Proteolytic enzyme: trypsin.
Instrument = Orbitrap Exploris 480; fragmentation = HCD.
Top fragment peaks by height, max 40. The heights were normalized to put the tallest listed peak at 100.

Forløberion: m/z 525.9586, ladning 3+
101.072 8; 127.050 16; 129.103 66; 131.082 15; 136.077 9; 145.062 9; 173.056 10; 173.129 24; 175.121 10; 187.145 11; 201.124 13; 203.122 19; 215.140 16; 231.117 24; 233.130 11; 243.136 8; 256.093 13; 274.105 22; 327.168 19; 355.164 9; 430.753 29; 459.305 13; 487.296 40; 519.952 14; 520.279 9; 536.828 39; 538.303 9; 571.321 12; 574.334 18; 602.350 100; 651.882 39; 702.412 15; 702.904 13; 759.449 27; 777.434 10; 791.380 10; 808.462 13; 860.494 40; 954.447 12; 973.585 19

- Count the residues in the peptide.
  The peptide is 15 residues long.

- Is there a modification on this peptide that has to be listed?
  No modification to report.

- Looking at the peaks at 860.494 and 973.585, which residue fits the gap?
  A residue mass of 113.084, that of leucine or isoleucine (L/I), matches the observed gap of 113.091.

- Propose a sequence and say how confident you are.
  1. GDTVMVITGKDVGRK (confident, 99%)

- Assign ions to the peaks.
  602.350 (y11^2) | 129.103 (y1-18) | 487.296 (y9^2) | 860.494 (y8) | 536.828 (y10^2) | 651.882 (y12^2) | 430.753 (y8^2) | 759.449 (y7) | 173.129 (internal TV-28) | 231.117 (internal VM) | 274.105 (b3) | 203.122 (internal VM-28) | 973.585 (y9) | 574.334 (y5) | 215.140 (internal IT) | 519.952 (parent-18^3) | 459.305 (y4) | 201.124 (internal TV) | 256.093 (b3-18) | 187.145 (internal IT-28) | 173.056 (b2) | 355.164 (b4-18) | 520.279 (parent-17^3) | 145.062 (a2)

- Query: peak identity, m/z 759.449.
  The ion y7 accounts for m/z 759.449: the last 7 residues (GKDVGRK), charge 1+.

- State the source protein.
  Large ribosomal subunit protein uL24 (rplX, A0A8S0WEI2), residues 13 to 27.